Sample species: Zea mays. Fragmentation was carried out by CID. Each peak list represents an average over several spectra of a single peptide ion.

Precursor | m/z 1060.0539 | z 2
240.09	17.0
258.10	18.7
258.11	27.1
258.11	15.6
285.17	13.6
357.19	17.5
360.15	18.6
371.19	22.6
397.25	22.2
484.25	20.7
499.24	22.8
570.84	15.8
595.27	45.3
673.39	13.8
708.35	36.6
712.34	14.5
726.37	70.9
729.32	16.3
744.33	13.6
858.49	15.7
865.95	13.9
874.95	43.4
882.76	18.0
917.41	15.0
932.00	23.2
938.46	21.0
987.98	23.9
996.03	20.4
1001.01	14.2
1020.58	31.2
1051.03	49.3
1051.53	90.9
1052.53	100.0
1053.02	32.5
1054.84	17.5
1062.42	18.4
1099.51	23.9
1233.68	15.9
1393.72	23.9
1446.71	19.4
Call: EQLQNLC(cam)NVYALYILHK (prob. 99%)
Calculated mass: 2118.0932 Da; Cleavages seen: 8 of 16; Residues the ladder does not order: E1-Q2, N5-L6, N8-V9, Y10-L12, Y13-I14, L15-K17
Marked peaks: {"240.09": "b2-18", "258.11": "b2", "371.19": "b3", "397.25": "y3", "484.25": "int. QLQN", "499.24": "b4", "595.27": "b5-18", "673.39": "y5", "708.35": "b6-18", "726.37": "b6", "874.95": "y14^2", "1020.58": "y8", "1051.03": "prec-18^2", "1051.53": "prec-17^2", "1099.51": "b9", "1233.68": "y10", "1393.72": "y11", "1446.71": "b12"}